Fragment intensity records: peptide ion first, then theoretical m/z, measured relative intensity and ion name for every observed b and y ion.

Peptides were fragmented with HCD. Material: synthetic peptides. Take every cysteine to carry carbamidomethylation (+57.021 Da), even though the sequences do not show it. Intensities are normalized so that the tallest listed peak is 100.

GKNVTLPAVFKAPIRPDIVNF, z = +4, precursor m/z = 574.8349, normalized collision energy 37
166.086 -> I=86 y1+
186.124 -> I=100 b2+
280.129 -> I=19 y2+
300.167 -> I=24 b3+
355.713 -> I=5 b7++
399.235 -> I=19 b4+
500.283 -> I=12 b5+
514.300 -> I=3 b10++
602.353 -> I=52 b17+++
613.367 -> I=20 b6+
613.866 -> I=3 b12++
640.047 -> I=9 b18+++
704.405 -> I=22 y19+++
710.420 -> I=5 b7+
758.438 -> I=3 y13++
781.457 -> I=12 b8+
880.525 -> I=16 b9+
903.025 -> I=13 b17++
959.567 -> I=4 b18++
973.547 -> I=4 y8+
1027.594 -> I=6 b10+
1070.599 -> I=3 y9+

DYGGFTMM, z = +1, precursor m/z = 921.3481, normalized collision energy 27
150.058 -> I=6 y1+
279.098 -> I=23 b2+
281.099 -> I=50 y2+
336.119 -> I=25 b3+
382.146 -> I=24 y3+
393.140 -> I=97 b4+
529.215 -> I=7 y4+
540.209 -> I=62 b5+
641.257 -> I=100 b6+
643.258 -> I=9 y6+
772.297 -> I=31 b7+

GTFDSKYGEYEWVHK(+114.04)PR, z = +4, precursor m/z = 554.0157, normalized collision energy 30
159.076 -> I=32 b2+
175.119 -> I=10 y1+
272.172 -> I=24 y2+
326.188 -> I=30 y4++
375.722 -> I=13 y5++
468.762 -> I=13 y6++
514.310 -> I=23 y3+
526.588 -> I=5 y11+++
533.283 -> I=10 y7++
569.286 -> I=6 y12+++
598.297 -> I=52 y13+++
614.815 -> I=19 y8++
636.639 -> I=67 y14+++
651.369 -> I=53 y4+
679.336 -> I=6 y9++
680.315 -> I=11 b16+++
685.662 -> I=100 y15+++
707.847 -> I=43 y10++
750.437 -> I=15 y5+
789.378 -> I=64 y11++
853.426 -> I=8 y12++
896.942 -> I=9 y13++
936.516 -> I=7 y6+

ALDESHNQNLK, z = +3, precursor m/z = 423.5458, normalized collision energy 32
147.113 -> I=70 y1+
185.128 -> I=33 b2+
260.197 -> I=23 y2+
300.155 -> I=2 b3+
374.240 -> I=16 y3+
377.204 -> I=53 y6++
420.720 -> I=64 y7++
485.241 -> I=17 y8++
502.298 -> I=14 y4+
516.230 -> I=2 b5+
542.755 -> I=100 y9++
599.297 -> I=29 y10++
616.341 -> I=64 y5+
753.400 -> I=25 y6+
840.432 -> I=26 y7+
969.475 -> I=4 y8+
1084.502 -> I=3 y9+

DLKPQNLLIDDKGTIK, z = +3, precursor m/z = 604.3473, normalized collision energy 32
147.113 -> I=16 y1+
229.118 -> I=12 b2+
260.197 -> I=5 y2+
273.684 -> I=5 y5++
331.198 -> I=8 y6++
348.687 -> I=20 b6++
357.213 -> I=2 b3+
361.245 -> I=2 y3+
388.711 -> I=8 y7++
405.229 -> I=15 b7++
418.266 -> I=17 y4+
445.253 -> I=21 y8++
461.771 -> I=2 b8++
501.795 -> I=9 y9++
546.361 -> I=24 y5+
558.337 -> I=2 y10++
582.325 -> I=13 b5+
615.359 -> I=2 y11++
661.388 -> I=21 y6+
696.367 -> I=73 b6+
727.914 -> I=100 y13++
776.415 -> I=77 y7+
791.962 -> I=24 y14++
809.452 -> I=46 b7+
832.965 -> I=1 b15++
889.499 -> I=100 y8+
922.536 -> I=18 b8+
1002.583 -> I=38 y9+
1035.620 -> I=2 b9+
1115.667 -> I=7 y10+
1150.647 -> I=3 b10+
1229.710 -> I=10 y11+
1265.674 -> I=1 b11+
1357.769 -> I=1 y12+

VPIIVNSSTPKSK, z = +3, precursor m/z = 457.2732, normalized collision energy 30
197.128 -> I=35 b2+
280.674 -> I=14 y5++
310.213 -> I=8 b3+
324.190 -> I=3 y6++
423.297 -> I=19 b4+
424.727 -> I=19 y8++
474.261 -> I=51 y9++
530.803 -> I=100 y10++
560.340 -> I=57 y5+
587.346 -> I=43 y11++
635.872 -> I=38 y12++
647.372 -> I=14 y6+
734.404 -> I=19 y7+
848.447 -> I=51 y8+
947.516 -> I=35 y9+
1060.600 -> I=14 y10+

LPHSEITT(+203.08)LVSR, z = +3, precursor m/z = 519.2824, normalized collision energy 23
211.144 -> I=43 b2+
262.151 -> I=22 y2+
348.203 -> I=82 b3+
361.219 -> I=100 y3+
389.708 -> I=16 b7++
435.235 -> I=25 b4+
440.243 -> I=14 y6++
474.303 -> I=83 y4+
564.278 -> I=26 b5+
778.409 -> I=24 b7+
879.478 -> I=21 y6+

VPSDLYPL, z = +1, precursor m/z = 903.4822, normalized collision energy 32
197.128 -> I=14 b2+
229.155 -> I=96 y2+
392.218 -> I=27 y3+
399.187 -> I=64 b4+
512.271 -> I=100 b5+
675.335 -> I=86 b6+

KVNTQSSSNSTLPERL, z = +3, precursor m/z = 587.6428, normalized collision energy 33
132.102 -> I=3 y1+
228.171 -> I=2 b2+
257.653 -> I=20 y4++
286.164 -> I=1 b5++
288.203 -> I=5 y2+
314.195 -> I=2 y5++
329.680 -> I=1 b6++
342.214 -> I=3 b3+
417.246 -> I=5 y3+
443.261 -> I=2 b4+
514.298 -> I=100 y4+
517.249 -> I=4 b10++
571.320 -> I=4 b5+
627.382 -> I=19 y5+
658.352 -> I=3 b6+
728.430 -> I=11 y6+
745.384 -> I=3 b7+
815.462 -> I=7 y7+
832.416 -> I=4 b8+
929.505 -> I=2 y8+
946.459 -> I=4 b9+
1016.537 -> I=1 y9+
1134.539 -> I=1 b11+

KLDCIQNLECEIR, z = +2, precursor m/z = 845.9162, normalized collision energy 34
175.119 -> I=46 y1+
242.186 -> I=11 b2+
288.203 -> I=47 y2+
357.213 -> I=21 b3+
417.246 -> I=10 y3+
517.244 -> I=10 b4+
577.276 -> I=44 y4+
630.328 -> I=12 b5+
706.319 -> I=38 y5+
758.387 -> I=10 b6+
819.403 -> I=34 y6+
872.429 -> I=7 b7+
933.446 -> I=63 y7+
985.514 -> I=3 b8+
1061.504 -> I=100 y8+
1114.556 -> I=6 b9+
1174.589 -> I=44 y9+
1334.619 -> I=63 y10+
1403.629 -> I=3 b11+
1449.646 -> I=85 y11+
1562.730 -> I=36 y12+

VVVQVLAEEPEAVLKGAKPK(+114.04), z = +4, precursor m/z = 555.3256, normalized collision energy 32
199.144 -> I=12 b2+
261.156 -> I=5 y1+
298.213 -> I=7 b3+
358.208 -> I=34 y2+
417.919 -> I=23 y11+++
426.271 -> I=32 b4+
486.303 -> I=6 y3+
513.327 -> I=11 y9++
525.340 -> I=33 b5+
557.341 -> I=3 y4+
577.848 -> I=6 y10++
614.362 -> I=19 y5+
626.375 -> I=100 y11++
638.424 -> I=6 b6+
653.382 -> I=4 b19+++
690.896 -> I=23 y12++
709.461 -> I=7 b7+
742.457 -> I=14 y6+
755.417 -> I=22 y13++
790.936 -> I=46 y14++
847.478 -> I=10 y15++
855.541 -> I=17 y7+
897.012 -> I=5 y16++
954.609 -> I=4 y8+
1251.742 -> I=4 y11+